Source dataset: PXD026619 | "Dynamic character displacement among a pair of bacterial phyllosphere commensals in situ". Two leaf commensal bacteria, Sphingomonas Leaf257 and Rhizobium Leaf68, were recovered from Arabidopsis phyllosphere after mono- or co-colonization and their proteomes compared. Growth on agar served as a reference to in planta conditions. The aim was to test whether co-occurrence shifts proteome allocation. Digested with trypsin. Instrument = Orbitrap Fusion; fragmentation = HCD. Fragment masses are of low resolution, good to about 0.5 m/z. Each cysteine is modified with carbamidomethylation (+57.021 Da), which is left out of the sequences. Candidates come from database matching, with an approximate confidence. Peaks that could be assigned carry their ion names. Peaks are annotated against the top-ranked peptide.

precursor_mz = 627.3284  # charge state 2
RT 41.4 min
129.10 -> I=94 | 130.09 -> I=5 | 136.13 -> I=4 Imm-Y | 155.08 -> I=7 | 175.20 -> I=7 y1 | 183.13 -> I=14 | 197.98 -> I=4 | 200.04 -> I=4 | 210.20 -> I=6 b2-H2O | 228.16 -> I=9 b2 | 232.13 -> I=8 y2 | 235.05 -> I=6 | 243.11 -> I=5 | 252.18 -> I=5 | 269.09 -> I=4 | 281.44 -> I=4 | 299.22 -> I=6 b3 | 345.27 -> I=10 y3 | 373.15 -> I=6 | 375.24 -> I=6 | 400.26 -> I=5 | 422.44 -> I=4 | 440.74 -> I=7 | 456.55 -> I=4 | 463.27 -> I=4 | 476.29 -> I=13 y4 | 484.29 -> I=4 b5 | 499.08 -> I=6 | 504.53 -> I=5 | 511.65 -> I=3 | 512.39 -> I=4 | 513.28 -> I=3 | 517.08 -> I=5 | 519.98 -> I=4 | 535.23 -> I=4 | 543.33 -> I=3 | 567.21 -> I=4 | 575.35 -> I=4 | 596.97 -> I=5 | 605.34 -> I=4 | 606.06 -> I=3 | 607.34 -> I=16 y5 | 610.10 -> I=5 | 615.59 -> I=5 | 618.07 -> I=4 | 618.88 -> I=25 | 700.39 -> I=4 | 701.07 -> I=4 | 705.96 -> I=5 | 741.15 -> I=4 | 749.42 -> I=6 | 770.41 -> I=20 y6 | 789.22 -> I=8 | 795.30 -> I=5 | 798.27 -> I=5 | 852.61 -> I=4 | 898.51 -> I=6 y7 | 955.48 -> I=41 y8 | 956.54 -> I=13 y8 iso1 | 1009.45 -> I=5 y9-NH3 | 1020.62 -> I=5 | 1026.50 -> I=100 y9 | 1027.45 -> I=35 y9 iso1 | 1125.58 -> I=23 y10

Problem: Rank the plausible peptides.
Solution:
- KVAGQYMMIGR: 99%

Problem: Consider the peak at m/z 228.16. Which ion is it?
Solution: Assignment for m/z 228.16: b2, i.e. the first 2 residues (KV), charge 1+.

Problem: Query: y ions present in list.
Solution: y1, y2, y3, y4, y5, y6, y7, y8, y9 and y10.

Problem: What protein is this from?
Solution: Glycosidase (HKX05_10350, A0A147J7Z1, Sphingomonas sanguinis), residues 280 to 290 (not unique: other genes encoding it, 1).